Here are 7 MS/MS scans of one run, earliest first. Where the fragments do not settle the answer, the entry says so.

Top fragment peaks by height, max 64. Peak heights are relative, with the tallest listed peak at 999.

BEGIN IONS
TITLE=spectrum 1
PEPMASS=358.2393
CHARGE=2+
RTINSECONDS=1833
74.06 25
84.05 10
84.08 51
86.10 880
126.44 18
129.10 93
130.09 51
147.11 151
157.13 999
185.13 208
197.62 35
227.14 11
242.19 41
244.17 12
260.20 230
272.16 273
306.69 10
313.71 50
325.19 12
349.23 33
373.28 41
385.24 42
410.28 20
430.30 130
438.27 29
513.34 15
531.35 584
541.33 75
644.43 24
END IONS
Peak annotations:
147.11	y1
260.20	y2
373.28	y3
430.30	y4
531.35	y5
644.43	y6
185.13	b2
129.10	y1-18
130.09	y1-17
242.19	y2-18
513.34	y5-18
313.71	y6-18^2
325.19	b4-18
438.27	b5-18
157.13	a2
349.23	prec-18^2
272.16	LTG internal
385.24	LTGI internal
74.06	T immonium
84.08	K-17 immonium
86.10	L/I immonium
Likeliest peptide: ALTGILK
Reliability: fairly confident, 90%
Not ruled out: ALGTLIK (doubtful, 10%)
Different peptides fit this precursor.
Mass error: +0.1 ppm | Taxon: Sordaria macrospora | Residues whose order the peaks leave open: none

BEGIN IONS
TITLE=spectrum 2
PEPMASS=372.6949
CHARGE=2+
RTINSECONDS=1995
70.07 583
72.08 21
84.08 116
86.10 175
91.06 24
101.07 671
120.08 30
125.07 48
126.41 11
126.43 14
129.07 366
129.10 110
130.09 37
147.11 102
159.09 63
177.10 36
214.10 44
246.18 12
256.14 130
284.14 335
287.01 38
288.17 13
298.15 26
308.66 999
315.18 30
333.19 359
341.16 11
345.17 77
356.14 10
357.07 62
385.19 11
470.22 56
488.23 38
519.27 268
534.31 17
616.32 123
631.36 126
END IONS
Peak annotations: no ion series assigned
Likeliest peptide: not identified

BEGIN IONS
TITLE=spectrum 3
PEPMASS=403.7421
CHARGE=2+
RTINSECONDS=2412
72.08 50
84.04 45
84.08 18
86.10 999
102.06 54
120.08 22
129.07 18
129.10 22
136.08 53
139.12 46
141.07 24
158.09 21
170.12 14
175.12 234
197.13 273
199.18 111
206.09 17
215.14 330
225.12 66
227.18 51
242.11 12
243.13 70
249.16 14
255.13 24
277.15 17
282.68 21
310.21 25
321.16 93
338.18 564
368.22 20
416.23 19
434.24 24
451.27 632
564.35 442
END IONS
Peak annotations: no ion series assigned
Likeliest peptide: unassigned

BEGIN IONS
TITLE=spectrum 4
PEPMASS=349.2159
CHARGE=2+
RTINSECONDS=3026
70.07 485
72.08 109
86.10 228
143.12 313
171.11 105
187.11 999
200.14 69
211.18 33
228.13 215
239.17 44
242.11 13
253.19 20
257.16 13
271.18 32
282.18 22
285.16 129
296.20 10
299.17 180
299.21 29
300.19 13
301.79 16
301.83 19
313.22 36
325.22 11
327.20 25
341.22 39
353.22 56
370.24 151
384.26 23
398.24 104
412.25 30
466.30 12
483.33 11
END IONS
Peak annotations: no ion series assigned
Likeliest peptide: no confident match

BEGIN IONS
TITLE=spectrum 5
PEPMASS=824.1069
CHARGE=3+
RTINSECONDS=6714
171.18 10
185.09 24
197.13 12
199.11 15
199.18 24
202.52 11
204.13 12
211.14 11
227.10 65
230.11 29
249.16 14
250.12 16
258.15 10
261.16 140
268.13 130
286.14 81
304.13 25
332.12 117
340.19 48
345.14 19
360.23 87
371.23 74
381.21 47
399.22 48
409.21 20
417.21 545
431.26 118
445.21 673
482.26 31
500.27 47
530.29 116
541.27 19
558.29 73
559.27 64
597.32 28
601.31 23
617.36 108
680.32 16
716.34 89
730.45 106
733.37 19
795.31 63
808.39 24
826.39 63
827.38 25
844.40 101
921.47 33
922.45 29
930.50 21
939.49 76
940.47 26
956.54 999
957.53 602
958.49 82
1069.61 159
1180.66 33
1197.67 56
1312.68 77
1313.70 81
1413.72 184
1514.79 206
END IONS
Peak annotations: no ion series assigned
Likeliest peptide: no reliable match

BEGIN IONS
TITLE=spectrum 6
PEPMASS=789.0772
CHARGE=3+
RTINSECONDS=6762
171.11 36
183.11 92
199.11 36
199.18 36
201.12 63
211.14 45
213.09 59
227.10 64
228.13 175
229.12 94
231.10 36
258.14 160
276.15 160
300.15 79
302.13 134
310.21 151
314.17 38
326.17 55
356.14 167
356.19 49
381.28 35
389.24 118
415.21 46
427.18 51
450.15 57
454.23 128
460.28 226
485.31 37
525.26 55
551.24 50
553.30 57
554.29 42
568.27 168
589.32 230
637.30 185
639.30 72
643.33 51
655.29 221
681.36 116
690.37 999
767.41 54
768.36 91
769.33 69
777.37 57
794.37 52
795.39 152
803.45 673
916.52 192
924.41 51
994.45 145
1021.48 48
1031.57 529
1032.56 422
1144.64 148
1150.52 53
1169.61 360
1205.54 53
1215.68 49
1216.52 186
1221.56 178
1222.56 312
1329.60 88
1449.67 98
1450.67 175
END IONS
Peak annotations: no ion series assigned
Likeliest peptide: no reliable match

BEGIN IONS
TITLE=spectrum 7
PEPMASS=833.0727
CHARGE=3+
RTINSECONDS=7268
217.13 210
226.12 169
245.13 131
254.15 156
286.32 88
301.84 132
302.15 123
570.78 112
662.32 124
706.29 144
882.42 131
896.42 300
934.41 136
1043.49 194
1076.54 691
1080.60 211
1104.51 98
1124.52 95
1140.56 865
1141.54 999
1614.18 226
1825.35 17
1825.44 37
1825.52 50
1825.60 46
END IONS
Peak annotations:
1141.54	y21^2
1140.56	y11-18
570.78	y11-18^2
Likeliest peptide: QSQQFSYISAKAKSSDGGTHDVR
Reliability: doubtful, 35%

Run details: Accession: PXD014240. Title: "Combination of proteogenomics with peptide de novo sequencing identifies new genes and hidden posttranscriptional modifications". Material from Sordaria macrospora was analysed. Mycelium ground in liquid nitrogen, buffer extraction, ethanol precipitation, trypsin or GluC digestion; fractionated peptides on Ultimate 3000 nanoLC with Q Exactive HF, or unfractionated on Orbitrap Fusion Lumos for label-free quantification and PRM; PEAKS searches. Sample details: strain: R19027 (wild type); genotype: wild type; genome: PRJNA391581; material: mycelium; time: 7 days; medium: BMM liquid medium; method: trypsin digestion, pH 8. The peptides come from proteins digested with trypsin.